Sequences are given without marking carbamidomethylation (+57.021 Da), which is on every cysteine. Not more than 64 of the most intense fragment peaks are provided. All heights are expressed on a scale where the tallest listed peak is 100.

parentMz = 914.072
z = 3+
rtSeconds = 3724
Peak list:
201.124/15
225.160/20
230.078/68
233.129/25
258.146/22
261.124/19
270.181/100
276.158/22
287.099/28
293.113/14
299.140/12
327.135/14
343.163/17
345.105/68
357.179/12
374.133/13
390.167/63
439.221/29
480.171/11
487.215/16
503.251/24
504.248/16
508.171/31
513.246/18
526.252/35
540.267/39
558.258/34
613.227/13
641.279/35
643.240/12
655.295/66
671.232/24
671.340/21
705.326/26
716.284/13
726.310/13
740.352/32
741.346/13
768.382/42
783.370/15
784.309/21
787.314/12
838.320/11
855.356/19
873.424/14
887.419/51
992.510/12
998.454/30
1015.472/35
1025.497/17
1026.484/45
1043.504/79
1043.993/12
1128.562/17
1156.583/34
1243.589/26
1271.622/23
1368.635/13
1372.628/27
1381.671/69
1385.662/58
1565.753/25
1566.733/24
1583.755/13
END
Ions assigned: {"276.158": "y2", "439.221": "y3", "526.252": "y4", "641.279": "y5", "740.352": "y6", "887.419": "y7", "1015.472": "y8", "1128.562": "y9", "1243.589": "y10", "1372.628": "y11", "287.099": "b3", "613.227": "b5", "726.310": "b6", "258.146": "y2-H2O", "998.454": "y8-NH3", "343.163": "internal DNI", "345.105": "internal NDD", "357.179": "internal NIE", "504.248": "internal DIQF"}
Interpretation: NGDYYLANDDNIEDIQFVDSYEK, 0.99
Mods: none | Molecular formula: C120H170N28O46 | Calculated mass: 2739.1824 Da | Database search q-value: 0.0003 | Protein's organism: Galleria mellonella | Neutral mass: 2739.194 Da

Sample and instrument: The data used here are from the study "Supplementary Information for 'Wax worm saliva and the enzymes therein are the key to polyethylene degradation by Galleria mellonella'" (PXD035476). The sample originates from Galleria mellonella. Conditions of this sample: material: saliva; time: larva; medium: beeswax. Protease used: trypsin. Instrument | Q Exactive HF.